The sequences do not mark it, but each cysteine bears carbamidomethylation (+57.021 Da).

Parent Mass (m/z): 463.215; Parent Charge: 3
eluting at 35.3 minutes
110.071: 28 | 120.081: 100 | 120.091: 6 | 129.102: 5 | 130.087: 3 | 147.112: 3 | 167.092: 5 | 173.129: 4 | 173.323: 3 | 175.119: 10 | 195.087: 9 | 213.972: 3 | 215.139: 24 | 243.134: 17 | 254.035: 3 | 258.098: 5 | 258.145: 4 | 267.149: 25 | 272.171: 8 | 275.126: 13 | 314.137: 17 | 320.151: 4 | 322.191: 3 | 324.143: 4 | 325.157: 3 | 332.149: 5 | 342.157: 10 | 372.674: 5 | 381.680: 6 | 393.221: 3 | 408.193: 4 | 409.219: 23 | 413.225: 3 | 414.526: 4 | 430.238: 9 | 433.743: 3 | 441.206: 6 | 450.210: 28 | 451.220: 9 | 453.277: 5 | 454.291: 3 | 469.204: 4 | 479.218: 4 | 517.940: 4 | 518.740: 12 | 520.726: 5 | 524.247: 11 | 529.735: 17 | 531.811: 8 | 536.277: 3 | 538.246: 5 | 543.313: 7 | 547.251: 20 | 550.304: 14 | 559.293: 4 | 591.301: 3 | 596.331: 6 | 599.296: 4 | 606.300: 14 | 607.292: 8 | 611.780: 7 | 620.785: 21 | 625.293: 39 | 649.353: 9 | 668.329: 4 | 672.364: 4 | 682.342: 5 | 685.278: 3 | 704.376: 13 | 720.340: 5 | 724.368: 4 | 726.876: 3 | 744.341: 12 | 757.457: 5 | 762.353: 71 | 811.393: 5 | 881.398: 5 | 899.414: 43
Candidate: FFGHHHTDSFR - secure, 99%
Matched intensity: 63%
Bonds covered: 10 of 10
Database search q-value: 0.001
Specificity: one end was not made by the enzyme
Order not shown by the fragments: none
Annotated peaks: immonium F = 120.08 | y6 = 762.35 | y7 = 899.41 | y5 = 625.29 | y7^2 = 450.21 | immonium H = 110.07 | a2 = 267.15 | y3 = 409.22 | y10^2 = 620.79 | y9^2 = 547.25 | internal-HH = 275.13 | y6-H2O = 744.34 | y8^2 = 518.74 | y4 = 524.25 | internal-FGH = 342.16 | y1 = 175.12 | internal-GH = 195.09 | y10-H2O^2 = 611.78 | y6^2 = 381.68 | y7-H2O^2 = 441.21 | y6-H2O^2 = 372.67 | internal-GHH = 332.15 | y9-H2O^2 = 538.25 | y7-H2O = 881.40 | internal-GH-CO = 167.09 | internal-FGHH = 479.22 | internal-GHHH = 469.20 | y2 = 322.19

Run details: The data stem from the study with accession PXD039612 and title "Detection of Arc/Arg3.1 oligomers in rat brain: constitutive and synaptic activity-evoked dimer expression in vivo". Sample origin: Rattus norvegicus. Proteins were cut into peptides with trypsin. For these measurements the instrument was Orbitrap Exploris 480 and fragmentation was done by HCD.